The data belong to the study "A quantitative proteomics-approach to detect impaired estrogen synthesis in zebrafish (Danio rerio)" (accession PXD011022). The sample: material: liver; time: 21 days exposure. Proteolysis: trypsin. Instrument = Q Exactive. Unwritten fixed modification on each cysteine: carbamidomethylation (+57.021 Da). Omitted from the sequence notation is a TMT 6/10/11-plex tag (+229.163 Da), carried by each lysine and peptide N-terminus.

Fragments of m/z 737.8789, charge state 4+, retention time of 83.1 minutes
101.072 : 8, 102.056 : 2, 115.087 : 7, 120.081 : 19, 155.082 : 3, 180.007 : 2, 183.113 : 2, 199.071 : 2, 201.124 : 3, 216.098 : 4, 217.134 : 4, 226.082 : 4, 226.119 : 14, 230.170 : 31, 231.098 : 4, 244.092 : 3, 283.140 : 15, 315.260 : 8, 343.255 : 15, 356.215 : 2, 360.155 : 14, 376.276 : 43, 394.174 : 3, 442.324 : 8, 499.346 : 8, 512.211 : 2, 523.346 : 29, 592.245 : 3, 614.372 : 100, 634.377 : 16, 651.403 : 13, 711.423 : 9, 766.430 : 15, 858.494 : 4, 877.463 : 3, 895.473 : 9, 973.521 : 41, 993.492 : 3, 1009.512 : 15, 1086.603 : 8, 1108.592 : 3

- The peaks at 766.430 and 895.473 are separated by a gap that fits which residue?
  It works out to 129.043, which fits glutamate (E) (residue mass 129.043).

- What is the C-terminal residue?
  Residue: lysine (K).

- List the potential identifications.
  * IVGDPFDLNTEQGPQVNEDQFK (99%)

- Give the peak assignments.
  101.072 is imm. Q, 102.056 is imm. E, 120.081 is imm. F, 155.082 is internal GP, 216.098 is internal NT, 226.082 is internal NE-H2O, 226.119 is internal PQ, 230.170 is cleaved tag, 231.098 is internal TE, 244.092 is internal NE, 283.140 is internal QGP, 315.260 is a(1), 343.255 is b(1), 360.155 is internal DPF, 376.276 is y(1), 442.324 is b(2), 499.346 is b(3), 523.346 is y(2), 614.372 is b(4), 634.377 is y(3)-NH3, 651.403 is y(3), 711.423 is b(5), 766.430 is y(4), 858.494 is b(6), 877.463 is y(5)-H2O, 895.473 is y(5), 973.521 is b(7), 1009.512 is y(6), 1086.603 is b(8), 1108.592 is y(7)